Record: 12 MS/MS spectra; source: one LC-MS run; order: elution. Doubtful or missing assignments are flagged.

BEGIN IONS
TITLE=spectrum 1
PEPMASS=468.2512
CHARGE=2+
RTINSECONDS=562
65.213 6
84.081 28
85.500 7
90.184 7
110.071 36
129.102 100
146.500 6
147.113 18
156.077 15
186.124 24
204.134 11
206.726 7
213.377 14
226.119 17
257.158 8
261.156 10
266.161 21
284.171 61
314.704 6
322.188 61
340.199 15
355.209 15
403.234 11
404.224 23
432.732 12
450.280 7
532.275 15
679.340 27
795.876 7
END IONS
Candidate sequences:
1. AGKFEAANK 0.95
Molecular formula: C41H66N12O13
Matched intensity: 42%
Neutral mass: 934.488 Da
Stretches of unproven order: G2-K3
Ion assignments: 147.113 (y1), 261.156 (y2), 403.234 (y4), 532.275 (y5), 679.340 (y6), 432.732 (y8++), 257.158 (b3), 404.224 (b4), 129.102 (y1-H2O), 84.081 (Imm-K-NH3)

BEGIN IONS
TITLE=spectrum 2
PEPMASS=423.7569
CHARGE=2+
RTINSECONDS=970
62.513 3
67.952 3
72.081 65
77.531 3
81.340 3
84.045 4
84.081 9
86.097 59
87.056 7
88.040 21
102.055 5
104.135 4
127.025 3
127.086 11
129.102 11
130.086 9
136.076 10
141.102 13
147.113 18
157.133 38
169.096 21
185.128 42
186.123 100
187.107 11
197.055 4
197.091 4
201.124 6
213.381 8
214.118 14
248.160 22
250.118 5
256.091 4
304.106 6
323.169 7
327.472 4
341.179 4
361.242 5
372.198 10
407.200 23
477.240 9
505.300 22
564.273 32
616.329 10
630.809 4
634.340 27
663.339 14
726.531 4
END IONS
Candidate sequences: unassigned
Neutral mass: 845.499 Da

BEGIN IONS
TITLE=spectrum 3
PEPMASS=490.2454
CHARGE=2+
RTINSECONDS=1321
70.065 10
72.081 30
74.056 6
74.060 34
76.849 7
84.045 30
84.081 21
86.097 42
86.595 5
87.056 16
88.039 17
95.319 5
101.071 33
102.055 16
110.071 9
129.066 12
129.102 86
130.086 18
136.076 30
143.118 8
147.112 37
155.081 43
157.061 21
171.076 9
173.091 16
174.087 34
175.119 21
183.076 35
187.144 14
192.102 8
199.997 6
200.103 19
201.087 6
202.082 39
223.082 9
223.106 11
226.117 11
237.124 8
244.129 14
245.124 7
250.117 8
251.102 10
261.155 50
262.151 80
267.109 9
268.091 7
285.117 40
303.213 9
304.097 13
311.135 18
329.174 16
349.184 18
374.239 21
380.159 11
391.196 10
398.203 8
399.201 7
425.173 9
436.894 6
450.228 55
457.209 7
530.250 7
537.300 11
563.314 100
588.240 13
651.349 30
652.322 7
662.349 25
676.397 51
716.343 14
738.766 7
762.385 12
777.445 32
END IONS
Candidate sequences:
1. EAQNYLNK 0.98
Molecular formula: C42H66N12O15
Matched intensity: 38%
Neutral mass: 978.476 Da
Stretches of unproven order: E1-A2
Ion assignments: 147.112 (y1), 261.155 (y2), 374.239 (y3), 537.300 (y4), 651.349 (y5), 201.087 (b2), 129.102 (y1-H2O), 130.086 (y1-NH3), 244.129 (y2-NH3), 762.385 (y6-NH3), 183.076 (b2-H2O), 311.135 (b3-H2O), 425.173 (b4-H2O), 588.240 (b5-H2O), 102.055 (a1), 173.091 (a2), 391.196 (NYL internal), 84.045 (Imm-E-H2O), 84.081 (Imm-K-NH3), 86.097 (Imm-L/I), 87.056 (Imm-N), 101.071 (Imm-Q), 136.076 (Imm-Y)

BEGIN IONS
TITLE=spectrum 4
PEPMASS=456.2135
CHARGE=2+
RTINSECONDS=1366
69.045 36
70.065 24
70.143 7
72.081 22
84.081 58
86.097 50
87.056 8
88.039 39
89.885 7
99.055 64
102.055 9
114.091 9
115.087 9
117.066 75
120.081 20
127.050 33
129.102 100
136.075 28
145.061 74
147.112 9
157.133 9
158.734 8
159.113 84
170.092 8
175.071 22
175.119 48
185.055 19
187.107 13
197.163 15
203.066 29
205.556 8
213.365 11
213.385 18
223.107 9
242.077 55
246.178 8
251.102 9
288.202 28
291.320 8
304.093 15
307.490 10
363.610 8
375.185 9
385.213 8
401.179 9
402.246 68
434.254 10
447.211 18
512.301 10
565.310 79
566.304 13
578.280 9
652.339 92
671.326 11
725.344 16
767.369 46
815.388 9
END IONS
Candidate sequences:
1. GSDSYNLR 0.98
Molecular formula: C37H58N12O15
Matched intensity: 55%
Neutral mass: 910.412 Da
Stretches of unproven order: G1-S2
Ion assignments: 175.119 (y1), 288.202 (y2), 402.246 (y3), 565.310 (y4), 652.339 (y5), 767.369 (y6), 145.061 (b2), 375.185 (y6-H2O++), 127.050 (b2-H2O), 242.077 (b3-H2O), 117.066 (a2), 447.211 (prec-H2O++), 175.071 (SD-CO internal), 185.055 (SD-H2O internal), 203.066 (SD internal), 223.107 (SY-CO internal), 251.102 (SY internal), 86.097 (Imm-L/I), 87.056 (Imm-N), 88.039 (Imm-D), 136.075 (Imm-Y)

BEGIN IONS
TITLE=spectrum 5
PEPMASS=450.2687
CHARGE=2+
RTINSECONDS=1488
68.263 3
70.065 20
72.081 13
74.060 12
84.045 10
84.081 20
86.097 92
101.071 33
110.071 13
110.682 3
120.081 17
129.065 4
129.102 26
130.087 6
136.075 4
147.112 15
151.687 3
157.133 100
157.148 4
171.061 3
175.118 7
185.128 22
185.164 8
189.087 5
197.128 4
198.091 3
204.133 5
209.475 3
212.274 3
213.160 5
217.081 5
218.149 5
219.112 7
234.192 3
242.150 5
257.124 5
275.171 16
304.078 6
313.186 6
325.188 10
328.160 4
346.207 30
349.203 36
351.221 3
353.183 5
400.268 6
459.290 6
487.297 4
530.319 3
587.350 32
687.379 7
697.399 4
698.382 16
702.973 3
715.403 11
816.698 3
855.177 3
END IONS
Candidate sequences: not identified
Neutral mass: 898.523 Da

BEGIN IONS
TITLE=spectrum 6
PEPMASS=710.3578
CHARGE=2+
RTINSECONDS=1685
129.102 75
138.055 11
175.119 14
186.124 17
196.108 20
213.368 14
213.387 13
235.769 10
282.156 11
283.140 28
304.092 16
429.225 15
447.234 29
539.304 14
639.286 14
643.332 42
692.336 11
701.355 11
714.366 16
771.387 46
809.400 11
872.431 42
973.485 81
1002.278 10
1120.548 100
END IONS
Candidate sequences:
1. NGKFTTGAPGWQR 0.99
Molecular formula: C63H94N20O18
Matched intensity: 67%
Neutral mass: 1418.701 Da
Stretches of unproven order: N1-K3, P9-Q12
Ion assignments: 175.119 (y1), 643.332 (y5), 714.366 (y6), 771.387 (y7), 872.431 (y8), 973.485 (y9), 1120.548 (y10), 447.234 (b4), 282.156 (b3-H2O), 283.140 (b3-NH3), 429.225 (b4-H2O), 701.355 (prec-H2O++), 186.124 (GK internal)

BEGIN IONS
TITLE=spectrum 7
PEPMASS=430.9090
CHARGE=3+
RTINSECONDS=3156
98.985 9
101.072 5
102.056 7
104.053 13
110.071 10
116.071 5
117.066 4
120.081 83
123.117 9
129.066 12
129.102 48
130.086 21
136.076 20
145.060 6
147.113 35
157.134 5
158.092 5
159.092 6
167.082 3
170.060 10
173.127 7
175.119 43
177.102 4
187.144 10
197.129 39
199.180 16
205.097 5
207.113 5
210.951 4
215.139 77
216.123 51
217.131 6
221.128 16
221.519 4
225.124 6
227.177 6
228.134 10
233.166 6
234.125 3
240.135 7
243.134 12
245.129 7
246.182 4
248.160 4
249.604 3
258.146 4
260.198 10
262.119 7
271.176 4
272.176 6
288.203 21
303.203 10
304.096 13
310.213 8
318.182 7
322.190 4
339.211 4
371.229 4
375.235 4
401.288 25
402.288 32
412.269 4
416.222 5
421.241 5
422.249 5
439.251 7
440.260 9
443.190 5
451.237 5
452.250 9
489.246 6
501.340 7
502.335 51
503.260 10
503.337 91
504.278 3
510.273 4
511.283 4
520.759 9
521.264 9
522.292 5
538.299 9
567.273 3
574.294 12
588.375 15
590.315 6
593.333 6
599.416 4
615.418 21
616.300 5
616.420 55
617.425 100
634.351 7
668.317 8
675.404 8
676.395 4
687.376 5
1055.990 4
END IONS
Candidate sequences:
1. GSIINMSSVVGVK 0.90
Molecular formula: C55H99N15O18S
Matched intensity: 14%
Neutral mass: 1289.705 Da
Stretches of unproven order: G1-S2, N5-M6
Ion assignments: 147.113 (y1), 246.182 (y2), 303.203 (y3), 501.340 (y5), 588.375 (y6), 675.404 (y7), 145.060 (b2), 258.146 (b3), 371.229 (b4), 129.102 (y1-H2O), 130.086 (y1-NH3), 240.135 (b3-H2O), 117.066 (a2), 104.053 (Imm-M)

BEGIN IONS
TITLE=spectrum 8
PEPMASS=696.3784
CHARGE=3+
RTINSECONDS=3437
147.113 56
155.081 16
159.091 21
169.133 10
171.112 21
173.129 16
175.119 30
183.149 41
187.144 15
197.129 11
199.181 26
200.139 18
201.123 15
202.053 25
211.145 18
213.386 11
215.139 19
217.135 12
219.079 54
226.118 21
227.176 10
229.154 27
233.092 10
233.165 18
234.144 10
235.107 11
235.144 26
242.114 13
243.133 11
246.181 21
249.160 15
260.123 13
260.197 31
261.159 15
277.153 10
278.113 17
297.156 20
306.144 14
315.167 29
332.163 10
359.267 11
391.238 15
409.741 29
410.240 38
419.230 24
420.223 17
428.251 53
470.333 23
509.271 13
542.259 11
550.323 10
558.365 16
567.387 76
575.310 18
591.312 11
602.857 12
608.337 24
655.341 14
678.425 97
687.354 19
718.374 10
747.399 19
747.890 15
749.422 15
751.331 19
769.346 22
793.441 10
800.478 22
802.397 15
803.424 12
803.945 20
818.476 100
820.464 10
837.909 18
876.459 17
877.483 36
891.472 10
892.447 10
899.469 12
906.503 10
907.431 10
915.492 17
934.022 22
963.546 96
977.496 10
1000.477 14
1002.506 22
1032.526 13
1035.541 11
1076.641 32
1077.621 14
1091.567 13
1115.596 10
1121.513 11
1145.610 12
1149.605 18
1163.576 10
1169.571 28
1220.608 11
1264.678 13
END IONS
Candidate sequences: unknown
Neutral mass: 2086.113 Da

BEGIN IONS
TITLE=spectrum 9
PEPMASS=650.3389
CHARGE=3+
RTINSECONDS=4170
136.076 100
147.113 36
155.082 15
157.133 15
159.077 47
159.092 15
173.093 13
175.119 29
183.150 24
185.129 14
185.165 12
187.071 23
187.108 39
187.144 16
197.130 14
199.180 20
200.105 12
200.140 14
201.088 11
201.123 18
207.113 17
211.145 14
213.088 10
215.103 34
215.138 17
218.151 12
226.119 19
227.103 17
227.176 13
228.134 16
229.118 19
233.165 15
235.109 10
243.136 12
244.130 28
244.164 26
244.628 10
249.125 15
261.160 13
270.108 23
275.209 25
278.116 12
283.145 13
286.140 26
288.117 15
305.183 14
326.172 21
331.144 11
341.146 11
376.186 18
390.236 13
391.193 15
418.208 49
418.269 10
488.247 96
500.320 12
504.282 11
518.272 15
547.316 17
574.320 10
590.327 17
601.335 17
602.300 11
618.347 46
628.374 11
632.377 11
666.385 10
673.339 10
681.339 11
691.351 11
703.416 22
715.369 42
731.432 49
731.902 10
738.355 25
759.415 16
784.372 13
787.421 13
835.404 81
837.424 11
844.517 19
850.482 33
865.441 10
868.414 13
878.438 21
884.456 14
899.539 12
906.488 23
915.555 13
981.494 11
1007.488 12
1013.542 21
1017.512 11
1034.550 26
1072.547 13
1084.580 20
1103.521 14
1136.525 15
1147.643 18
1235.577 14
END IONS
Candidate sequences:
1. EFIDPIVKEYNIPSER 0.90
Molecular formula: C89H137N21O28
Matched intensity: 18%
Neutral mass: 1947.995 Da
Stretches of unproven order: E1-I6, V7-K8, Y10-N11, S14-E15
Ion assignments: 175.119 (y1), 391.193 (y3), 488.247 (y4), 244.628 (y4++), 601.335 (y5), 878.438 (y7), 1007.488 (y8), 715.369 (b6), 249.125 (a2), 136.076 (Imm-Y)

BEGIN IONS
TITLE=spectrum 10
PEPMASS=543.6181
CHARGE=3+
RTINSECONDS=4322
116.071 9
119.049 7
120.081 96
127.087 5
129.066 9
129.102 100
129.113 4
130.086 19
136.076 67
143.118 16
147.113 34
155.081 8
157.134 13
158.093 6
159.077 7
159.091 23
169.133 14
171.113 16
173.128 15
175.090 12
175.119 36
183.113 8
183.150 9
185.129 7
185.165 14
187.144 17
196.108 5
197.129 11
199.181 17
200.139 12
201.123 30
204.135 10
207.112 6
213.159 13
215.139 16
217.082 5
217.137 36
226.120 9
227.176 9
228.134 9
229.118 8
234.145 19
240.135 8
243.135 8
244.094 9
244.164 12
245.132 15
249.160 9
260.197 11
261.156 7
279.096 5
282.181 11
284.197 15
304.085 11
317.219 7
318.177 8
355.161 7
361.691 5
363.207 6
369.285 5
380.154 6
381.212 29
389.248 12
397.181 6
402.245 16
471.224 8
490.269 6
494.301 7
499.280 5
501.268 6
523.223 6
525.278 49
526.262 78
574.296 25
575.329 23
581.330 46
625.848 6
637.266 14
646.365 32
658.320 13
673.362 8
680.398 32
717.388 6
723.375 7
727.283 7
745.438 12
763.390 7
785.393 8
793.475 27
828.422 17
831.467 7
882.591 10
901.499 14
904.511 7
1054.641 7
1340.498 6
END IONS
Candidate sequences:
1. MLYDNAQLVSIFSK 0.99
Molecular formula: C74H117N17O22S
Matched intensity: 37%
Neutral mass: 1627.832 Da
Stretches of unproven order: M1-L2, Y3-D4, A6-Q7
Ion assignments: 147.113 (y1), 234.145 (y2), 381.212 (y3), 494.301 (y4), 581.330 (y5), 680.398 (y6), 793.475 (y7), 245.132 (b2), 523.223 (b4), 637.266 (b5), 129.102 (y1-H2O), 130.086 (y1-NH3), 363.207 (y3-H2O), 904.511 (y8-NH3), 217.137 (a2), 120.081 (Imm-F), 136.076 (Imm-Y)

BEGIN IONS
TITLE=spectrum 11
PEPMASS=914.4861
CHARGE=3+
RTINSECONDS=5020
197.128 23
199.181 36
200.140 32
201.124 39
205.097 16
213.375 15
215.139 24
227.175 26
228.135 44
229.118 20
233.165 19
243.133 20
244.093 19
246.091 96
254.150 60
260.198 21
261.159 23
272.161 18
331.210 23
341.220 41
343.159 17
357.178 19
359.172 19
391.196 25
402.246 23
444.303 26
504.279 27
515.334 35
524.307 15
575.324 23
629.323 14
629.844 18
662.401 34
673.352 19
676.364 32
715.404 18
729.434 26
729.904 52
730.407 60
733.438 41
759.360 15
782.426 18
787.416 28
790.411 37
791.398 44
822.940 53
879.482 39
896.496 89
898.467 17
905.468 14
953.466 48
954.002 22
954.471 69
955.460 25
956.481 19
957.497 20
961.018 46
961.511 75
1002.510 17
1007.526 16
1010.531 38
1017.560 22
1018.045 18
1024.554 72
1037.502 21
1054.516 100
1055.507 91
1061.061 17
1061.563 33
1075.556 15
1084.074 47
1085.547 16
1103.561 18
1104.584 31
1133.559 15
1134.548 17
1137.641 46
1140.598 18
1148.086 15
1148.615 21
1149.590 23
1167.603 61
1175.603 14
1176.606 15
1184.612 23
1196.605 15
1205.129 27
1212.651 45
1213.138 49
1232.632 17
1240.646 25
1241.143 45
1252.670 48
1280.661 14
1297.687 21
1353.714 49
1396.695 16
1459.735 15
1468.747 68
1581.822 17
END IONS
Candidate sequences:
1. GFIGSIFLSYLQSERDNLEQAILK 0.80
Neutral mass: 2740.436 Da
Ion assignments: 260.198 (y2), 954.002 (y16++), 1010.531 (y17++), 1084.074 (y18++), 1140.598 (y19++), 1212.651 (y21++), 205.097 (b2), 575.324 (b6), 1085.547 (b10), 1149.590 (b20++), 1075.556 (y18-NH3++), 1175.603 (y20-NH3++), 1396.695 (b13-NH3), 898.467 (b16-H2O++), 955.460 (b17-H2O++), 1232.632 (b22-H2O++)

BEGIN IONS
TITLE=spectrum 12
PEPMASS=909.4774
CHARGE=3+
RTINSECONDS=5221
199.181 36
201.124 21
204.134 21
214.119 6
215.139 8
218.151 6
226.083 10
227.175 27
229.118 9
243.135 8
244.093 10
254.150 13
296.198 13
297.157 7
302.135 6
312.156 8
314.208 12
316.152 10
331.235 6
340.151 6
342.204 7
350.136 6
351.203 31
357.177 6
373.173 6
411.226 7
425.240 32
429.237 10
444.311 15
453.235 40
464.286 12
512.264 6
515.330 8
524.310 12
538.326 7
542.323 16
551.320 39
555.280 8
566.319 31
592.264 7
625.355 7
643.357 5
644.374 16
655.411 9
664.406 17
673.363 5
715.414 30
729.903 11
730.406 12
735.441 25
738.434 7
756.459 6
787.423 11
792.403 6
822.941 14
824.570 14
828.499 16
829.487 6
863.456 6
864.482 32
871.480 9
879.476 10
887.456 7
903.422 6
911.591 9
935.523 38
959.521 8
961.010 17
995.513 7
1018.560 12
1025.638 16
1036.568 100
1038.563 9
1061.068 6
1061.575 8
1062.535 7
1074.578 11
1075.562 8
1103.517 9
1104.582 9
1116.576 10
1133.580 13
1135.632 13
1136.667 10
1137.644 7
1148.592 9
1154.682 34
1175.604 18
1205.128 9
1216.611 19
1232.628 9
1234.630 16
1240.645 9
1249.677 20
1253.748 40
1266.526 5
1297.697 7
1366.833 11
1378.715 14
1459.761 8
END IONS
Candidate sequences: unidentified
Neutral mass: 2725.410 Da

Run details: The sample analysed here came from Maribacter sp. MAR_2009_72. Sample conditions: strain: MAR_2009_72 (DSM 29384); material: cells; medium: HaHa_100V with 0.3 g/L casamino acids; treatment: galactose; dose: 2 g/L; time: harvest at OD600 0.25. The digesting enzyme was trypsin. The measurements used Q Exactive HF as the mass spectrometer and HCD for fragmentation.